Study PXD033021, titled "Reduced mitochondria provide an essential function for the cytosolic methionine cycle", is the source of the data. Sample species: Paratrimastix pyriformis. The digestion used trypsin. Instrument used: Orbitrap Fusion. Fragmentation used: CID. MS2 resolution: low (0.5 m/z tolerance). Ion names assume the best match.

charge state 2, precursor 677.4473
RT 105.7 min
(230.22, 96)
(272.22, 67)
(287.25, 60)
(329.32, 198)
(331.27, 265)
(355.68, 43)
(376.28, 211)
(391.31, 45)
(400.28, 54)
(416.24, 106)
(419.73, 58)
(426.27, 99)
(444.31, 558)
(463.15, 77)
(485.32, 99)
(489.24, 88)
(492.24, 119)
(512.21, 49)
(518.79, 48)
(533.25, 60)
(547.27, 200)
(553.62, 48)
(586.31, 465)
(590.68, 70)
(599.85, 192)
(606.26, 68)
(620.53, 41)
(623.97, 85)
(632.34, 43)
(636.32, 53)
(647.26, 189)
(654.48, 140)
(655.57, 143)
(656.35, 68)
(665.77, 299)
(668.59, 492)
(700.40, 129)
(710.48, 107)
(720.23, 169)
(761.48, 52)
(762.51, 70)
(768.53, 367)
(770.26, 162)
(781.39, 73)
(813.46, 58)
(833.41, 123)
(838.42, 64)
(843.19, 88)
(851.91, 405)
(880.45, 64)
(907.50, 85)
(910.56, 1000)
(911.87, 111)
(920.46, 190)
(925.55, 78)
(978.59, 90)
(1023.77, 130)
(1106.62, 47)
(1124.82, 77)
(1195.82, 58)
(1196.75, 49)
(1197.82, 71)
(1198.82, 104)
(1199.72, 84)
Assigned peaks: {"331.27": "b1", "376.28": "y1", "416.24": "a2", "426.27": "b2-H2O", "444.31": "b2", "489.24": "y2", "586.31": "y3", "654.48": "b4", "668.59": "parent-H2O++", "700.40": "y4", "768.53": "b5", "813.46": "y5", "910.56": "y6", "978.59": "b7", "1023.77": "y7"}
Candidates:
1. [TMT6plex]-TLPLNPLK[TMT6plex] (99%)
Precursor error: +0.2 ppm
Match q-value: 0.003
Species: Paratrimastix pyriformis
Neutral mass: 1352.880 Da
Residues the ladder does not order: none